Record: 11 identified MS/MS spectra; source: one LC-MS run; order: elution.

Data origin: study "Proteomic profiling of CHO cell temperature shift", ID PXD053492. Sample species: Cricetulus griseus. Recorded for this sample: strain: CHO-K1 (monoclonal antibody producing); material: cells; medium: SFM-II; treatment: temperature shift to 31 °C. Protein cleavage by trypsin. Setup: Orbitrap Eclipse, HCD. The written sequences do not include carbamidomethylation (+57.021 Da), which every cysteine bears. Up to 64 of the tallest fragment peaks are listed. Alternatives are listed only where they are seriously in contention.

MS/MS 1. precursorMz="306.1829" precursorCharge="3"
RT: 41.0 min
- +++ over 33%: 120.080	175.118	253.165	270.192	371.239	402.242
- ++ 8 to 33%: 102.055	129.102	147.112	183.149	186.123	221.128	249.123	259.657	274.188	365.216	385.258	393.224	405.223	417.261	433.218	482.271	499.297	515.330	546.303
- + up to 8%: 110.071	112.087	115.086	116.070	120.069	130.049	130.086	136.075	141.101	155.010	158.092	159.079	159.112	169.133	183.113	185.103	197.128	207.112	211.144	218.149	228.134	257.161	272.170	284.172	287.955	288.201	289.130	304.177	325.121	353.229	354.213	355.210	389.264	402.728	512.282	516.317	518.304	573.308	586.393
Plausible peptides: {"LRFEPVR": "confident"}
Mass error: -2.4 ppm; Taxon: Cricetulus griseus
Matched peaks: y1 = 175.12, y2 = 274.19, y3 = 371.24, y3++ = 186.12, b2 = 270.19, b3 = 417.26, b4 = 546.30, y1-NH3 = 158.09, y2-NH3 = 257.16, y3-H2O = 353.23, y3-NH3 = 354.21, y4-H2O = 482.27, y6-H2O++ = 393.22, b2-NH3 = 253.17, a3 = 389.26, a4 = 518.30, int(PV-CO) = 169.13, int(PV) = 197.13, int(RF) = 304.18, int(RFE) = 433.22, immonium E = 102.06, immonium R-NH3 = 112.09, immonium F = 120.08

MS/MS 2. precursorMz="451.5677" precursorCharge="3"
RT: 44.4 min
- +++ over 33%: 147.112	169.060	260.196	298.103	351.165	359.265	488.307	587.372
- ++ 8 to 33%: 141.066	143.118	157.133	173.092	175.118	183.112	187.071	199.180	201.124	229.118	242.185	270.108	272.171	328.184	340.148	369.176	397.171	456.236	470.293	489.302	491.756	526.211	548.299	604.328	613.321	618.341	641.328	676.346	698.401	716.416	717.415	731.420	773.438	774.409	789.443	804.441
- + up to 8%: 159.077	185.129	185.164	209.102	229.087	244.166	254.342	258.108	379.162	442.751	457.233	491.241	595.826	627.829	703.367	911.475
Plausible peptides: {"AGELAHAQEALSR": "probable"}
Mass error: -2.3 ppm
Matched peaks: y1 = 175.12, y6 = 703.37, y7 = 774.41, y8 = 911.48, y8++ = 456.24, y9++ = 491.76, y10++ = 548.30, y12++ = 641.33, b3 = 258.11
Probably mixed in: EGEVEVLK [z=2] - y1 = 147.11, b2 = 187.07, y2 = 260.20, y3 = 359.27, y4 = 488.31, y5 = 587.37, y6 = 716.42, y7 = 773.44

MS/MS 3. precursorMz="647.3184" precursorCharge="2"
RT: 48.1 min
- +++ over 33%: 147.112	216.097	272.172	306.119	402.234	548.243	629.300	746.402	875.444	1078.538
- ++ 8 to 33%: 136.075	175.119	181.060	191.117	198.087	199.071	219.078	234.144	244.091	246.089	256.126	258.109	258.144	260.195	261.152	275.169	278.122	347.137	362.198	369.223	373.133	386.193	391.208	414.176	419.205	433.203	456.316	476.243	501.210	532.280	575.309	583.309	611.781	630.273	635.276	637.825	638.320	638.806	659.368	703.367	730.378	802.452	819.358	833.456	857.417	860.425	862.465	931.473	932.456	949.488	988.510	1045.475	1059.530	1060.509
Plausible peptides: {"(pyro)-QGHLESPSLQSK": "probable"}
Mass error: -10.7 ppm
Matched peaks: y1 = 147.11, y2 = 234.14, y3 = 362.20, y6 = 659.37, y7 = 746.40, y8 = 875.44, b3 = 306.12, b4 = 419.21, b5 = 548.24, b6 = 635.28, b8 = 819.36, b9 = 932.46, b10 = 1060.51, a3 = 278.12, a4 = 391.21, p-H2O++ = 638.32, p-NH3++ = 638.81

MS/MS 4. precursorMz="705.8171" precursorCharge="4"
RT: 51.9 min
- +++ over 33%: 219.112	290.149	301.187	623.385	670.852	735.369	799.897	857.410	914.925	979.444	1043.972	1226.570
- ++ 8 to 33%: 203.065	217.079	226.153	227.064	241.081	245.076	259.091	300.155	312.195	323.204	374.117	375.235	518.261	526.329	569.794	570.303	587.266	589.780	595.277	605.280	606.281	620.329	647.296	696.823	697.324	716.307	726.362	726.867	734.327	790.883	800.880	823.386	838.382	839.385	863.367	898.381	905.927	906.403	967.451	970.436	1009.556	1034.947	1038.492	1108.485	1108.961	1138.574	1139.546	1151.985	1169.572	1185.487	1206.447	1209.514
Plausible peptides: {"FAALDSEEEDDEETTEEKEPPKPGK": "confident"}
Mass error: -4.1 ppm; Taxon: Cricetulus griseus
Matched peaks: y3 = 301.19, y5 = 526.33, y6 = 623.39, y6++ = 312.20, y9 = 1009.56, y11++ = 620.33, y12++ = 670.85, y13++ = 735.37, y14++ = 799.90, y15++ = 857.41, y16++ = 914.93, y17++ = 979.44, y18++ = 1043.97, y19++ = 1108.49, y20++ = 1151.99, y21++ = 1209.51, b2 = 219.11, b3 = 290.15, b5 = 518.26, b7 = 734.33, b8 = 863.37, y13-H2O++ = 726.36, y13-NH3++ = 726.87, y14-H2O++ = 790.88, y16-H2O++ = 905.93, y16-NH3++ = 906.40, y17-H2O++ = 970.44, y18-H2O++ = 1034.95, int(DS) = 203.07, int(SE) = 217.08, int(PK) = 226.15, int(ED-H2O) = 227.06, int(EE-H2O) = 241.08, int(ED) = 245.08, int(EE) = 259.09, int(ALD) = 300.16, int(PPK) = 323.20, int(EED) = 374.12

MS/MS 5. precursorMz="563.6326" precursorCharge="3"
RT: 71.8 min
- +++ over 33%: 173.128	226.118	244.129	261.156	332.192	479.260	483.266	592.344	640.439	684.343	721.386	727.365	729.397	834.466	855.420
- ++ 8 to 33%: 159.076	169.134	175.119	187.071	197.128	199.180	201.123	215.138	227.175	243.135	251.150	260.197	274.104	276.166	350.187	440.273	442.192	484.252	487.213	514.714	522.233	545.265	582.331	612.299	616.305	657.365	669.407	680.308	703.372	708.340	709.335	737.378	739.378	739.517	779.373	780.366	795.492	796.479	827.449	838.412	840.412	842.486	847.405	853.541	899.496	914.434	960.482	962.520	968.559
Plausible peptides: {"DKPVTGEQIELFANK": "confident"}
Mass error: -1.3 ppm
Matched peaks: y2 = 261.16, y3 = 332.19, y4 = 479.26, y5 = 592.34, y6 = 721.39, y7 = 834.47, y8 = 962.52, b2 = 244.13, b7 = 727.37, b8 = 855.42, y6-H2O = 703.37, b2-H2O = 226.12, int(PVTGEQ) = 612.30

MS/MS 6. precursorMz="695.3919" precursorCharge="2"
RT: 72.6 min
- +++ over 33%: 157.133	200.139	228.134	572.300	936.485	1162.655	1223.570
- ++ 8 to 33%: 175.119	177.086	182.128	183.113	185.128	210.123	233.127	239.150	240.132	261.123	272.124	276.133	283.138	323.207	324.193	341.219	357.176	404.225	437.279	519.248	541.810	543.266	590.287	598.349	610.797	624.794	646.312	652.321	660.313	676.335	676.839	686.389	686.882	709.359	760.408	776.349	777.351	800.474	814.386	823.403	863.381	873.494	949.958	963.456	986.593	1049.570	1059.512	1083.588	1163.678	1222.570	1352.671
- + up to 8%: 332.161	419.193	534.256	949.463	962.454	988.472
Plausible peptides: {"NLLIFGWGRWK": "probable"}
Mass error: -1.8 ppm
Matched peaks: y7 = 936.49, y8 = 1049.57, y9 = 1162.66, b2 = 228.13, b3 = 341.22, b2-H2O = 210.12, b3-H2O = 323.21, b3-NH3 = 324.19, b4-NH3 = 437.28, a2 = 200.14, p-H2O++ = 686.39, p-NH3++ = 686.88
Probably mixed in: AIGDVFQKPYVSGEADAASR [z=3] - y1 = 175.12, b2 = 185.13, b4 = 357.18, y4 = 404.23, y6 = 590.29, y8 = 776.35, y9 = 863.38, y10 = 962.45, y12 = 1222.57

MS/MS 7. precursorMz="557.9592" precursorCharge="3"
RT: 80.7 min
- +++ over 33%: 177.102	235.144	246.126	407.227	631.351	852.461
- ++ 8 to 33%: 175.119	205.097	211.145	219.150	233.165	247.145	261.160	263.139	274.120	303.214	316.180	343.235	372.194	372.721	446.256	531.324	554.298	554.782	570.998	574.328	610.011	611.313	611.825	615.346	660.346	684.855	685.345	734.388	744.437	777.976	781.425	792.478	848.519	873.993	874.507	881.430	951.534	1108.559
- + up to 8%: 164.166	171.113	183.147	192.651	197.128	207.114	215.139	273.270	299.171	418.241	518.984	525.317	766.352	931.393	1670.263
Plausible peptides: {"GFVFITYKEEDPVK": "probable"}
Mass error: +0.1 ppm
Matched peaks: y3 = 343.24, y9 = 1108.56, y9++ = 554.78, y10++ = 611.31, y11++ = 684.86, y12++ = 734.39, b2 = 205.10, a2 = 177.10
Probably mixed in: YVANLFPYK [z=2] - b2 = 263.14, y3 = 407.23, y4 = 554.30, y6 = 781.43, y7 = 852.46, y8 = 951.53

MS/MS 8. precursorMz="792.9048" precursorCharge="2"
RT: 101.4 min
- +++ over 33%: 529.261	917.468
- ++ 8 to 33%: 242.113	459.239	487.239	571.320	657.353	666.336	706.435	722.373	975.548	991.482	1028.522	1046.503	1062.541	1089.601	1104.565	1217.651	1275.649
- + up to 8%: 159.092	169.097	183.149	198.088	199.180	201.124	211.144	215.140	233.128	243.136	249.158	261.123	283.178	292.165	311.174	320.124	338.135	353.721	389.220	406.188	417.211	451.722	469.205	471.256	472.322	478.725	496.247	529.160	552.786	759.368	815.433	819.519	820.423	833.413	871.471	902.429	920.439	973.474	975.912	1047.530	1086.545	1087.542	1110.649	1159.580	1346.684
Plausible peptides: {"TLNQYSIPEINHR": "probable"}
Mass error: -6.7 ppm; Taxon: Cricetulus griseus
Matched peaks: b2 = 215.14, b7 = 820.42, b8 = 917.47, b9 = 1046.50, b10 = 1159.58, b3-H2O = 311.17, b9-H2O = 1028.52
Probably mixed in: GADKVNTFSALLLEPYKPPSTQ [z=3] - b5 = 471.26, y5 = 529.26, y6 = 657.35, b8 = 833.41, b9 = 920.44, b10 = 991.48, b11 = 1104.57, b12 = 1217.65

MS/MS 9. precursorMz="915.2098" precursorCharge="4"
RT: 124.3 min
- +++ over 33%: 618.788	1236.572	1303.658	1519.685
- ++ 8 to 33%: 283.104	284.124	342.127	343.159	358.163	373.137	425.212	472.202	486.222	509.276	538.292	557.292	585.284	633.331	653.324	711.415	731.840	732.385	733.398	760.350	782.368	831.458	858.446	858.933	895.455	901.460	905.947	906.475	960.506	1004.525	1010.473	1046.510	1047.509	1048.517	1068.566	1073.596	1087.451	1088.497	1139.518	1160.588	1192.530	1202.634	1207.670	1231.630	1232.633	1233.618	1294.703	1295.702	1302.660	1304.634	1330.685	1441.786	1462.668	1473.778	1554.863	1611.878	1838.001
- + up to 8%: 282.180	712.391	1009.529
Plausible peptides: {"VQDEIPALSVSRPQTGLSFLGPEPEDLEDLYSR": "probable"}
Mass error: -3.0 ppm
Matched peaks: y3 = 425.21, y4 = 538.29, y5 = 653.32, y6 = 782.37, y7 = 895.46, y8 = 1010.47, y9 = 1139.52, y10 = 1236.57, y10++ = 618.79, y12 = 1462.67, y12++ = 731.84, y13 = 1519.69, y13++ = 760.35, y23++ = 1303.66, b3 = 343.16, b4 = 472.20, b5 = 585.28, b12 = 1295.70, b19-H2O++ = 1004.53, b23-H2O++ = 1202.63, a5 = 557.29, int(IPA) = 282.18, int(GPE) = 284.12, int(PED) = 342.13, int(DEI) = 358.16, int(QDE) = 373.14, int(QDEI) = 486.22

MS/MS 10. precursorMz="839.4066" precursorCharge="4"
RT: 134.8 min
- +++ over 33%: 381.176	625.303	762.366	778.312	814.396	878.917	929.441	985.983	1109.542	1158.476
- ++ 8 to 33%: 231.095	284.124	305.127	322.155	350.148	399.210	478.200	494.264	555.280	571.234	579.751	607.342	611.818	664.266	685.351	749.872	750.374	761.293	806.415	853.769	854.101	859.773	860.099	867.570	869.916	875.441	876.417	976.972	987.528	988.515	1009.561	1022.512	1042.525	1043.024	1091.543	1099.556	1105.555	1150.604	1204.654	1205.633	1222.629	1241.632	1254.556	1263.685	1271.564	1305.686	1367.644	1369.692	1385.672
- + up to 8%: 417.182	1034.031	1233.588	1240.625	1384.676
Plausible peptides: {"WYQADNPPADLLLTEEEFLSFLHPEHSR": "confident"}
Mass error: -0.6 ppm
Matched peaks: y3 = 399.21, y5 = 625.30, y6 = 762.37, y7 = 875.44, y8 = 1022.51, y9 = 1109.54, y9++ = 555.28, y10 = 1222.63, y10++ = 611.82, y11 = 1369.69, y11++ = 685.35, y12++ = 749.87, y13++ = 814.40, y14++ = 878.92, y15++ = 929.44, y16++ = 985.98, y17++ = 1042.53, y21++ = 1240.63, y22+++ = 859.77, b2 = 350.15, b3 = 478.20, b5 = 664.27, b6 = 778.31, b10 = 1158.48, b11 = 1271.56, y9-H2O = 1091.54, y14-H2O++ = 869.92, y16-H2O++ = 976.97, b6-NH3 = 761.29, b11-NH3 = 1254.56, a2 = 322.16, int(TE) = 231.10, int(PAD) = 284.12, int(PPAD) = 381.18, int(PPADLL) = 607.34, y12++ isotope = 750.37, y17++ isotope = 1043.02

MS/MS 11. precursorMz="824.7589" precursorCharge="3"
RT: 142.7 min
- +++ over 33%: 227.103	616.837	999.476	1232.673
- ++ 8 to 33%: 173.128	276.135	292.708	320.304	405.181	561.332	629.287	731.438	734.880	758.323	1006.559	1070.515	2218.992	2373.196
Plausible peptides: {"(pyro)-QEIFQEQLAAVPEFQGLGPLFK": "probable"}
Mass error: -7.6 ppm; Taxon: Cricetulus griseus
Matched peaks: y5 = 561.33, y7 = 731.44, y9 = 1006.56, y11 = 1232.67, y11++ = 616.84, b5 = 629.29, b6 = 758.32, b8 = 999.48, b9 = 1070.52